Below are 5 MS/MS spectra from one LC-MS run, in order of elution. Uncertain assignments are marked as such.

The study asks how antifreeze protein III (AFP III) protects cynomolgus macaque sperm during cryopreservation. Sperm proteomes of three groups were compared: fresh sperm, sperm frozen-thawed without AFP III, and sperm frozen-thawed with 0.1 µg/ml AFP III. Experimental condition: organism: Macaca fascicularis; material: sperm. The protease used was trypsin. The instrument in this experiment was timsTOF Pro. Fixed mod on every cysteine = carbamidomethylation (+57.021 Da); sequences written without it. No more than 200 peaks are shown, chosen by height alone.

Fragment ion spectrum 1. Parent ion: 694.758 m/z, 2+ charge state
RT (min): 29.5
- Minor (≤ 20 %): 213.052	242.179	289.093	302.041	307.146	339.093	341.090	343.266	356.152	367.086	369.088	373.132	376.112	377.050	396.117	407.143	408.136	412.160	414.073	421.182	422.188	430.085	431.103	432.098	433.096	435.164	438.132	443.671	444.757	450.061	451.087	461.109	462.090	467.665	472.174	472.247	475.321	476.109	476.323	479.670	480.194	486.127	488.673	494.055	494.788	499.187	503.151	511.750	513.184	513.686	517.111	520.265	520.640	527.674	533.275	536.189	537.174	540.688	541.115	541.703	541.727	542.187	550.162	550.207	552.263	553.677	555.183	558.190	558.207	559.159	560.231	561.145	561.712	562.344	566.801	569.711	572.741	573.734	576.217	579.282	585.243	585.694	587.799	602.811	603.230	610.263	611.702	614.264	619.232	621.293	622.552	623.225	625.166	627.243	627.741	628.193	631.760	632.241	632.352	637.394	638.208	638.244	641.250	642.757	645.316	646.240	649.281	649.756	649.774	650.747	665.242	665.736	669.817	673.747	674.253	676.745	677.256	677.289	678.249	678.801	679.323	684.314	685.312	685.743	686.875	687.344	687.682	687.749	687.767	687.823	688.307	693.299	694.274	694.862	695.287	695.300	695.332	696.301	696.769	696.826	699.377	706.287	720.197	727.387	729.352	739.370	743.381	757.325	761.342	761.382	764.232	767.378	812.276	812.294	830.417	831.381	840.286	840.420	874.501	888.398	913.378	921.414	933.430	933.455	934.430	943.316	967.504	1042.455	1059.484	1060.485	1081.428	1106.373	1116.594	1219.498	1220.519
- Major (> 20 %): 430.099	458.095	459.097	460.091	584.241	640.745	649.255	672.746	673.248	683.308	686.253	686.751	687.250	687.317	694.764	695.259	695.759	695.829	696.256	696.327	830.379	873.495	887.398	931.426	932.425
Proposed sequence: unidentified

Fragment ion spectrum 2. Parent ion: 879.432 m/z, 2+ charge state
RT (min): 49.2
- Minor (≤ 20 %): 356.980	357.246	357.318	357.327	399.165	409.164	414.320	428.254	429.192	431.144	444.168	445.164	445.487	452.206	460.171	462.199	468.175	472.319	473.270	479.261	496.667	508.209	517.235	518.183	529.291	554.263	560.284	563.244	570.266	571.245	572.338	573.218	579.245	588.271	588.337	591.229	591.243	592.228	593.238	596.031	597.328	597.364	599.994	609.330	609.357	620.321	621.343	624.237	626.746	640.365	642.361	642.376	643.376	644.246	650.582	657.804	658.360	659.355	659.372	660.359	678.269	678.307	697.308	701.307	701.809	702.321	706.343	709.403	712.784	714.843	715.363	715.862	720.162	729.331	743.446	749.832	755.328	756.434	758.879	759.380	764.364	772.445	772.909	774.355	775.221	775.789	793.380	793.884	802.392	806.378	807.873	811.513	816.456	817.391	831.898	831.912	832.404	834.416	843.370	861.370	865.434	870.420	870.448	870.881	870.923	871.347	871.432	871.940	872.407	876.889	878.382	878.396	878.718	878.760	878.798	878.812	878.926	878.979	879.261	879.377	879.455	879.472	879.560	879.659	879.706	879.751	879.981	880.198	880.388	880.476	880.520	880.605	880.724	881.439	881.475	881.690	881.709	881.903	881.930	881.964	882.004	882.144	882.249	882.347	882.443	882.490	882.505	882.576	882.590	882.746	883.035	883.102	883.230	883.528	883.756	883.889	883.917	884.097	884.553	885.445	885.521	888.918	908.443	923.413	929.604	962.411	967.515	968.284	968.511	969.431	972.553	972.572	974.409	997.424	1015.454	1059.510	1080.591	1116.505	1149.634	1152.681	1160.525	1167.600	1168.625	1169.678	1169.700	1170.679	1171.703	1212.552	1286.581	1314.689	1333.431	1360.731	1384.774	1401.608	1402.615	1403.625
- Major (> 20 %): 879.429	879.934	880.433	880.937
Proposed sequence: not identified

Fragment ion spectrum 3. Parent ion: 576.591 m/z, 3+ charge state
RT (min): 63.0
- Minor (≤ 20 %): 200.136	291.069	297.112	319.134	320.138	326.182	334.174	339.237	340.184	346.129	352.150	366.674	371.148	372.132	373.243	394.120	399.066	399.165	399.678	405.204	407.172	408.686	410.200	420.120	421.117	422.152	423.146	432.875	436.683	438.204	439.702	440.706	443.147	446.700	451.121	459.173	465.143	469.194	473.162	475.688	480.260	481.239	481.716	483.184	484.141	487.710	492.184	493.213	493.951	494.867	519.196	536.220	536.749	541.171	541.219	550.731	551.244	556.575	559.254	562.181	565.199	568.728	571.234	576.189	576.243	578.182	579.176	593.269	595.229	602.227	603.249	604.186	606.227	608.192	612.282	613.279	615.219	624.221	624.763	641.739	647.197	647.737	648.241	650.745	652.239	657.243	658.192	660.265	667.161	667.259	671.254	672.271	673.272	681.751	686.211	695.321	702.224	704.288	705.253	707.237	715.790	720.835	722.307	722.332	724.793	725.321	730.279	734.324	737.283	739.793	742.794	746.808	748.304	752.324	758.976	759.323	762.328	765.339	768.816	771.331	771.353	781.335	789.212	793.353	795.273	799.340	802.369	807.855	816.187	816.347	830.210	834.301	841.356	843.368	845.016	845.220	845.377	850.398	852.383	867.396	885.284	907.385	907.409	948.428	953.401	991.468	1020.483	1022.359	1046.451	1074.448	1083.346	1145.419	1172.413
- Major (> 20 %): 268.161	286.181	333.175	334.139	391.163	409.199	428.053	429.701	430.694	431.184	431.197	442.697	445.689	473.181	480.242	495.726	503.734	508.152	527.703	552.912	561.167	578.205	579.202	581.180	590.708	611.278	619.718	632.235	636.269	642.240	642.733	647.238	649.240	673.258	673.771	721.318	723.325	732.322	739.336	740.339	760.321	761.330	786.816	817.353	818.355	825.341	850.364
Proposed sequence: no reliable match

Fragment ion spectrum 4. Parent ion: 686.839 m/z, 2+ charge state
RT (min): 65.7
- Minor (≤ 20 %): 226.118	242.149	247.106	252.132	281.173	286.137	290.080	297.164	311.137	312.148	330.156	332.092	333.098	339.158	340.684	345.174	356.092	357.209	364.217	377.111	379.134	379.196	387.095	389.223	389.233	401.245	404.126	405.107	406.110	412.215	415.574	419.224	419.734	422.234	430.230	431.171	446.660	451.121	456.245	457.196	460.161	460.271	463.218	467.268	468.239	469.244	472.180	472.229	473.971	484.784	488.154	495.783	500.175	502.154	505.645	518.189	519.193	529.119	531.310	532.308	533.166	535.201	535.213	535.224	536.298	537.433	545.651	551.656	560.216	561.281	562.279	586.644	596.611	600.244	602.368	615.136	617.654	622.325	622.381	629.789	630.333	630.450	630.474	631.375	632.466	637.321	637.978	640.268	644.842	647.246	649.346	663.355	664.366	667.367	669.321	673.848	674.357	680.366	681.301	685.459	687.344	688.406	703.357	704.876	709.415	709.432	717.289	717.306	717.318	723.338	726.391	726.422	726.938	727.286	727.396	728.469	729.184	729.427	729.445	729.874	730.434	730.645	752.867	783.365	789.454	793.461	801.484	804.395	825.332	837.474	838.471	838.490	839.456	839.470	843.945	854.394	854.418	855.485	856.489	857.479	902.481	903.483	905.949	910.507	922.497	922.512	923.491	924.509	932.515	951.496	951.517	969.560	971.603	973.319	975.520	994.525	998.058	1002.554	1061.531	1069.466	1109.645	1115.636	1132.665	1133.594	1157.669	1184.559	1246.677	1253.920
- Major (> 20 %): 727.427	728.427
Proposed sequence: no confident match

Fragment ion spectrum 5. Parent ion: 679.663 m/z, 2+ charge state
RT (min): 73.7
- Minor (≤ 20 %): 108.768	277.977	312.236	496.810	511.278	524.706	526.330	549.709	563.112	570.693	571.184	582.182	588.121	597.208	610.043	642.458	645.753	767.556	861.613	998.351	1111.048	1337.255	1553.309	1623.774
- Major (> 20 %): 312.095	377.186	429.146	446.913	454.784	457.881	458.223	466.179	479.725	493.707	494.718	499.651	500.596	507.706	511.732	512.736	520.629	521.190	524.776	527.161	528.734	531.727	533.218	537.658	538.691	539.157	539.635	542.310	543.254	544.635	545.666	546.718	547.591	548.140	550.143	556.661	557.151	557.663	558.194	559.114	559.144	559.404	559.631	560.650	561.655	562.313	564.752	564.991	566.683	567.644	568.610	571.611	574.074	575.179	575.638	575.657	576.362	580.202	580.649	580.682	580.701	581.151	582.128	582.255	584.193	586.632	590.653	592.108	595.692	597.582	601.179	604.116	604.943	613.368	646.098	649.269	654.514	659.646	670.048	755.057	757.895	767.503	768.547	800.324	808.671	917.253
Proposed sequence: no peptide assigned